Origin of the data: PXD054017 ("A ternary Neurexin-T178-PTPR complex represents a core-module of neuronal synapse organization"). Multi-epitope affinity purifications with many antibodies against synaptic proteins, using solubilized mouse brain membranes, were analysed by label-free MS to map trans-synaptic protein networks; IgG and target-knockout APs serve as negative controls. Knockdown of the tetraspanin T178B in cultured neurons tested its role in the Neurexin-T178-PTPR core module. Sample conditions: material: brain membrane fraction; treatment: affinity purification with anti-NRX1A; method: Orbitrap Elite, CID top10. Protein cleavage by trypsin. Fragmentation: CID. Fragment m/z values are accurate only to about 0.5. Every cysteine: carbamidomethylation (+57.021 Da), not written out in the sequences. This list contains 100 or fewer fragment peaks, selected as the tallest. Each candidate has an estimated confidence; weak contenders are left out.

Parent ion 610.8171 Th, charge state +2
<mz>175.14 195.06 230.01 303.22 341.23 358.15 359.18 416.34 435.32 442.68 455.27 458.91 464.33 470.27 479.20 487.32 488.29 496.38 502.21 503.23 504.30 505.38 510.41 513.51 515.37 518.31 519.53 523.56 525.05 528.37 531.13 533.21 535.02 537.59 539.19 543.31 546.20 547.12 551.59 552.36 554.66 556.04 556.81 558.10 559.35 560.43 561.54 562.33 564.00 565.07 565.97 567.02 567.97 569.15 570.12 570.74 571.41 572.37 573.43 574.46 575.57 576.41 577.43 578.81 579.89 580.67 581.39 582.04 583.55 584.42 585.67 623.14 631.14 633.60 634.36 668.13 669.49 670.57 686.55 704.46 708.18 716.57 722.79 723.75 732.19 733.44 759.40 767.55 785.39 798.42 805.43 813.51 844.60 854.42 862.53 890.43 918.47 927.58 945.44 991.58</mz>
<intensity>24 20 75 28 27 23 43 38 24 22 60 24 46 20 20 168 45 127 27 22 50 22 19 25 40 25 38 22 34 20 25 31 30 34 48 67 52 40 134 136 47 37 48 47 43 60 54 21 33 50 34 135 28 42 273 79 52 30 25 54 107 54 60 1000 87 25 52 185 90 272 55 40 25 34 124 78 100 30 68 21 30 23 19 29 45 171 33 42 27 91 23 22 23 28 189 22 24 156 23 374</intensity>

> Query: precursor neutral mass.
That works out to 1219.620 Da: (m/z − 1.00728) × 2.

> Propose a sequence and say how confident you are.
1. TQEEVM(+15.99)ALKR - near certain

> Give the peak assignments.
175.14 -> y1; 230.01 -> b2; 303.22 -> y2; 341.23 -> b3-H2O; 359.18 -> b3; 416.34 -> y3; 487.32 -> y4; 496.38 -> y8(2+); 634.36 -> y5; 733.44 -> y6; 805.43 -> b7; 862.53 -> y7; 918.47 -> b8; 991.58 -> y8

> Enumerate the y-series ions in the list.
y1, y2, y3, y4, y5, y6, y7 and y8.

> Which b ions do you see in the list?
b2, b3, b7 and b8.

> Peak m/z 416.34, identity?
m/z 416.34 is labelled y3, which refers to the last 3 residues (LKR), charge 1+.